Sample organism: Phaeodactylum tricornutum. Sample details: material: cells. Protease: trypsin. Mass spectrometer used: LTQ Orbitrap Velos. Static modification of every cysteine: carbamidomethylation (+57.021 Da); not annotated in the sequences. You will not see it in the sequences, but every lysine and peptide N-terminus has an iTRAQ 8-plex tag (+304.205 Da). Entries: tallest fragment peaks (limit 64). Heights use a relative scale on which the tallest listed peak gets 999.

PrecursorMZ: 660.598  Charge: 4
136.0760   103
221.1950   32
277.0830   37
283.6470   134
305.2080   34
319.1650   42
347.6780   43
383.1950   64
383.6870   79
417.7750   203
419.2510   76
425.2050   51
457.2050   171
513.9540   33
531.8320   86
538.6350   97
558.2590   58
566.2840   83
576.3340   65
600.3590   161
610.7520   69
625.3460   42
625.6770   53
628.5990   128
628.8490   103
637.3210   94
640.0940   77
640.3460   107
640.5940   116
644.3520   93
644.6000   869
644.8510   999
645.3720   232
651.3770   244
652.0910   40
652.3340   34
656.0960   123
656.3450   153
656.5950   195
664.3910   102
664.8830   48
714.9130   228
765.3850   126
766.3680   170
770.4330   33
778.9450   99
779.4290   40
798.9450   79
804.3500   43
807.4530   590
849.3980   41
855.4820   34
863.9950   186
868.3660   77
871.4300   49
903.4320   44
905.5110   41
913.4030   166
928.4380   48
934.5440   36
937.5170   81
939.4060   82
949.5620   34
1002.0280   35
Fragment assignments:
mz,ion
417.7750,y4++
949.5620,y5+
531.8320,y6++
600.3590,y7++
664.3910,y8++
714.9130,y9++
778.9450,y10++
807.4530,y11++
538.6350,y11+++
863.9950,y12++
576.3340,y12+++
937.5170,y13++
625.3460,y13+++
1002.0280,y14++
419.2510,b1+
566.2840,b2+
637.3210,b3+
766.3680,b4+
913.4030,b5+
903.4320,b13++
770.4330,y10-NH3++
798.9450,y11-NH3++
855.4820,y12-NH3++
905.5110,y13-CH4SO++
644.6000,precursor-CH4SO++++
656.0960,precursor-H2O++++
656.3450,precursor-NH3++++
625.6770,y13+++ isotope
644.8510,precursor-CH4SO++++ isotope
656.5950,precursor-NH3++++ isotope
Candidate peptides:
1) NM(+15.99)AEM(+15.99)IGQTQHLDINKR | confident, 99%
Modified residues: oxidation on M2 and oxidation on M5; Molecular formula: C96[13C]14H187N33[15N]2O35S2; Explained intensity: 66%; Bonds covered: 13 of 16; Species: Phaeodactylum tricornutum; Neutral mass: 2638.363 Da